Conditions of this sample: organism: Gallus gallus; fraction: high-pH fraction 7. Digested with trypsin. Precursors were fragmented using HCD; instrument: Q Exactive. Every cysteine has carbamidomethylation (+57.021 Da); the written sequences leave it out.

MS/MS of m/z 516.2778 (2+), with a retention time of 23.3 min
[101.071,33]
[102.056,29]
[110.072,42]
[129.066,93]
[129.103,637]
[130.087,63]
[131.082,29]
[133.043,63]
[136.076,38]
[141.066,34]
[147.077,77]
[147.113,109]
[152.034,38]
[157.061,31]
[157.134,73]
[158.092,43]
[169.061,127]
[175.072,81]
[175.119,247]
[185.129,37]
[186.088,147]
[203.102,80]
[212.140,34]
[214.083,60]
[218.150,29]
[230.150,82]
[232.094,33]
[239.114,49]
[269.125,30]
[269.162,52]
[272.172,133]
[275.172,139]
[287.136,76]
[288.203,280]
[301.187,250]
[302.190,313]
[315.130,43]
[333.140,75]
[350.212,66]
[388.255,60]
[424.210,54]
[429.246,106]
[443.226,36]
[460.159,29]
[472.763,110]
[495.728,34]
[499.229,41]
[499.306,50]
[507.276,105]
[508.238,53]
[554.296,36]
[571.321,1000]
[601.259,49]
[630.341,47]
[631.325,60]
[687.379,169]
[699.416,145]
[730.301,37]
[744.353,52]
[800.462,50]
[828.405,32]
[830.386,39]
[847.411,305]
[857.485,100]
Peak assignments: 102.056 = immonium E; 147.077 = a2; 157.061 = b2-18; 158.092 = y1-17; 175.072 = b2; 175.119 = y1; 212.140 = int(TK-18); 214.083 = b3-18; 230.150 = int(TK); 232.094 = b3; 288.203 = y2; 315.130 = b4-18; 333.140 = b4; 350.212 = y6^2; 429.246 = y8^2; 443.226 = b5-18; 472.763 = y9^2; 507.276 = precursor-18^2; 554.296 = y5-17; 571.321 = y5; 699.416 = y6; 744.353 = b8; 800.462 = y7; 857.485 = y8
Peptide call: SSGTKPGEIR [firm]
Modified residues: none
Molecular formula: C42H74N14O16
Theoretical neutral mass: 1030.5407 Da
Explained intensity: 44%
Backbone bonds with an ion: 7 of 9
Neutral mass: 1030.541 Da